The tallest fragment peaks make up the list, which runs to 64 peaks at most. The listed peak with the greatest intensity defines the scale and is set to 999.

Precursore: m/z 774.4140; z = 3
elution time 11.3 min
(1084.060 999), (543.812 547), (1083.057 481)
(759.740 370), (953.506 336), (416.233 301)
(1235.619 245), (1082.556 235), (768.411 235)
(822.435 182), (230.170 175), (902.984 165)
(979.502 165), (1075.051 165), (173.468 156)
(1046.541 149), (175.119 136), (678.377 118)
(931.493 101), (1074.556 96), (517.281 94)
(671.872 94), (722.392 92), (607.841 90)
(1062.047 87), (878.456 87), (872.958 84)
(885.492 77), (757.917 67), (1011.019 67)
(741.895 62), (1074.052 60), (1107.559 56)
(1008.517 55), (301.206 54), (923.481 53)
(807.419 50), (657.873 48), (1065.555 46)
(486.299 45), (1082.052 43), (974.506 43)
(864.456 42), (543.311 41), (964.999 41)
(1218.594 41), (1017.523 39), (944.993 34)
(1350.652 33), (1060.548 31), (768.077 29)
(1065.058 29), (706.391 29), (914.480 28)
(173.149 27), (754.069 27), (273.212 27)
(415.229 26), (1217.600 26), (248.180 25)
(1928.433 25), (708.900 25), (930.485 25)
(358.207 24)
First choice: [TMT6plex]-ADTPK[TMT6plex]DQQTAETTTSLR (confident)
Modifications: a TMT 6/10/11-plex tag on the N-terminus and a TMT 6/10/11-plex tag on K5
Calculated mass: 2320.2276 Da
Intensity explained: 53%
From protein: 60S ribosomal protein L13 (CTHT_0045000, G0S992)
Position in protein: 136-152
Taxon: Chaetomium thermophilum
Observed mass: 2320.220 Da
Peak labels:
- y1, 175.119
- intact tag, 230.170
- a1, 273.212
- b1, 301.206
- y3-17, 358.207
- b2, 416.233
- b5^2+, 486.299
- b3, 517.281
- b6^2+, 543.812
- b7^2+, 607.841
- b8^2+, 671.872
- y6, 678.377
- b9^2+, 722.392
- b10^2+, 757.917
- precursor-18^3+, 768.411
- y7, 807.419
- b11^2+, 822.435
- b12^2+, 872.958
- y8, 878.456
- y14^2+, 902.984
- b13-18^2+, 914.480
- b13^2+, 923.481
- y15-17^2+, 944.993
- y15^2+, 953.506
- b14-18^2+, 964.999
- y9, 979.502
- b15-18^2+, 1008.517
- y16^2+, 1011.019
- b15^2+, 1017.523
- b16-18^2+, 1065.058
- b16-17^2+, 1065.555
- y10, 1107.559
- y11-18, 1217.600
- y11-17, 1218.594
- y11, 1235.619
- y12, 1350.652

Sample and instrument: Material from Thermochaetoides thermophila was analysed. Experimental condition: strain: CGMCC 3.17990; material: mycelium; medium: CCM medium; time: 3 days growth; temperature: 30, 50 and 55 °C mixed in one TMT set; fraction: 9. Digestion was done with trypsin. Spectra were acquired by HCD fragmentation; the instrument was Q Exactive Plus.